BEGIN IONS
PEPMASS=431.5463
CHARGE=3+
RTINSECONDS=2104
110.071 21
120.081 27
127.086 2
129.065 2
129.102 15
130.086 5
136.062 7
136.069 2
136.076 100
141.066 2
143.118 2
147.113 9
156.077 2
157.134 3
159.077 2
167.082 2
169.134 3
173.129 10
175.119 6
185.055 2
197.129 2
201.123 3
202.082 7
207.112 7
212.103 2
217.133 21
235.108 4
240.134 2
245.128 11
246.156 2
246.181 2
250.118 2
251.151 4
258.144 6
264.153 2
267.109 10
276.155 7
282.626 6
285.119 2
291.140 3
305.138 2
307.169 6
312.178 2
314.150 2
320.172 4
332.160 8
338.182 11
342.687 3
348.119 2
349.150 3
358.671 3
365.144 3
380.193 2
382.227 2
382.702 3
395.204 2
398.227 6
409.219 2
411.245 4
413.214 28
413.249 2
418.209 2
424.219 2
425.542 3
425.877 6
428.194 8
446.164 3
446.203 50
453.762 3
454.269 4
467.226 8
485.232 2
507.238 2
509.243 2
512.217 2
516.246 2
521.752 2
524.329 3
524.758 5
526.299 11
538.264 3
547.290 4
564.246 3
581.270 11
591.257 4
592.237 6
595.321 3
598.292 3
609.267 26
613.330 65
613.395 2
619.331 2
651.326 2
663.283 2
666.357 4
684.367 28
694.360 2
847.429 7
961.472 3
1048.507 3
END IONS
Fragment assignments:
* 110.07 = imm. H
* 120.08 = imm. F
* 129.10 = y1-H2O
* 130.09 = y1-NH3
* 136.08 = imm. Y
* 141.07 = int(AS-H2O)
* 147.11 = y1
* 159.08 = int(AS)
* 173.13 = int(SL-CO)
* 201.12 = int(SL)
* 202.08 = int(SN)
* 207.11 = y3++
* 217.13 = a2
* 235.11 = int(FS)
* 245.13 = b2
* 251.15 = int(LH)
* 258.14 = y2-H2O
* 267.11 = int(HE)
* 276.16 = y2
* 307.17 = y5++
* 314.15 = b3-H2O
* 320.17 = int(SLH-H2O)
* 332.16 = b3
* 338.18 = int(SLH)
* 342.69 = y6++
* 349.15 = int(FSN)
* 365.14 = int(SNY)
* 380.19 = int(LHE)
* 395.20 = y3-H2O
* 409.22 = int(ASLH)
* 413.21 = y3
* 418.21 = a4
* 424.22 = y7++
* 425.54 = prec-H2O+++
* 428.19 = b4-H2O
* 446.20 = b4
* 467.23 = int(SLHE)
* 509.24 = b9++
* 512.22 = int(FSNY)
* 516.25 = y9-NH3++
* 524.76 = y9++
* 526.30 = y4
* 581.27 = a5
* 591.26 = b5-H2O
* 592.24 = b5-NH3
* 595.32 = y5-H2O
* 598.29 = y10++
* 609.27 = b5
* 613.33 = y5
* 663.28 = b6-NH3
* 666.36 = y6-H2O
* 684.37 = y6
* 847.43 = y7
* 961.47 = y8
* 1048.51 = y9
Peptide candidates:
- PFSNYASLHEK [near certain, 99%]
Modifications: none; Chemical formula: C59H85N15O18; Theoretical neutral mass: 1291.6197 Da; Precursor error: -2.0 ppm; Backbone bonds with an ion: 10 of 10; Source protein: Small ribosomal subunit protein bS1 (rpsA, Q9HZ71); Organism: Pseudomonas aeruginosa; Stretches of unproven order: none

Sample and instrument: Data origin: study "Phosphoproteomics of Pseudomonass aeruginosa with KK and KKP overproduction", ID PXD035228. In terms of species, the sample is from Pseudomonas aeruginosa PAO1. Sample conditions: strain: PAO1; genotype: overexpression of pfkA-pfkB-pfpC (KKP) from pHERD20T; treatment: L-arabinose induction; medium: LB with ampicillin. Digestion enzyme: trypsin. How were the spectra acquired? On Q Exactive HF, using HCD.